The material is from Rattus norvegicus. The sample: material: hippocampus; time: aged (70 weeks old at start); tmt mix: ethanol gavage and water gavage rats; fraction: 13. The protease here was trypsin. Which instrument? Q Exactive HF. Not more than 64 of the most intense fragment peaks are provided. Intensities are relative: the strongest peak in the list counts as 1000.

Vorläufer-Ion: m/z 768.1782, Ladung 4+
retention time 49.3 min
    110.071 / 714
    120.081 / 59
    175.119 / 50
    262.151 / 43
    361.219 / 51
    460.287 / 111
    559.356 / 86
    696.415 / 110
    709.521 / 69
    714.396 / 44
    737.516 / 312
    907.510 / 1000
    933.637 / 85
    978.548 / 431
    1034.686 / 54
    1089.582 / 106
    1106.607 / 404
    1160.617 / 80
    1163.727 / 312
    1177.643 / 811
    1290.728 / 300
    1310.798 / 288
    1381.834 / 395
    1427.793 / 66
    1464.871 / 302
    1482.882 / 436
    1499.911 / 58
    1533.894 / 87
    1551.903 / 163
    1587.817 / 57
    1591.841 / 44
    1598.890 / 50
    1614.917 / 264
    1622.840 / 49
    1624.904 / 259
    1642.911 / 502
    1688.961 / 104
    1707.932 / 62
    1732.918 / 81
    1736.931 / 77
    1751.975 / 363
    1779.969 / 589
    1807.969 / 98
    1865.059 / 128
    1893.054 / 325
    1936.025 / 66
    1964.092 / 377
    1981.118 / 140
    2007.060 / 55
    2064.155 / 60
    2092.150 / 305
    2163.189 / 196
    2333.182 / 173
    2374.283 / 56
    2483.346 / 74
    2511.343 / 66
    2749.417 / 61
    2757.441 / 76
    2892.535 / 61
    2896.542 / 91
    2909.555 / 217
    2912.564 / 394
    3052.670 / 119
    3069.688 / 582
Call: [TMTpro]-K[TMTpro]PVTEFATC[Carbamidomethyl]HLAQAPNHVVVSR
How sure: 0.99
Modified residues: a TMTpro tag on the N-terminus, a TMTpro tag on K1 and carbamidomethylation on C9
Chemical formula: C124[13C]14H223N35[15N]4O37S
Calculated monoisotopic mass: 3068.6839 Da
Error: -0.1 ppm
Explained intensity: 84%
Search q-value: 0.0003
Precursor neutral mass: 3068.684 Da
Residues whose order the peaks leave open: P2-V3, P15-N16
Fragment assignments:
mz,ion
110.07,immonium H
120.08,immonium F
175.12,y1
262.15,y2
361.22,y3
460.29,y4
559.36,y5
696.42,y6
709.52,a1
714.40,y13++
737.52,b1
907.51,y8
933.64,b3
978.55,y9
1034.69,b4
1089.58,y10-NH3
1106.61,y10
1160.62,y11-NH3
1163.73,b5
1177.64,y11
1290.73,y12
1310.80,b6
1381.83,b7
1427.79,y13
1464.87,b8-H2O
1482.88,b8
1587.82,y14
1614.92,a9
1624.90,b9-H2O
1642.91,b9
1751.98,a10
1779.97,b10
1865.06,a11
1893.05,b11
1964.09,b12
2064.16,a13
2092.15,b13
2163.19,b14
2333.18,y21
2374.28,b16
2483.35,a17
2511.34,b17
3069.69,precursor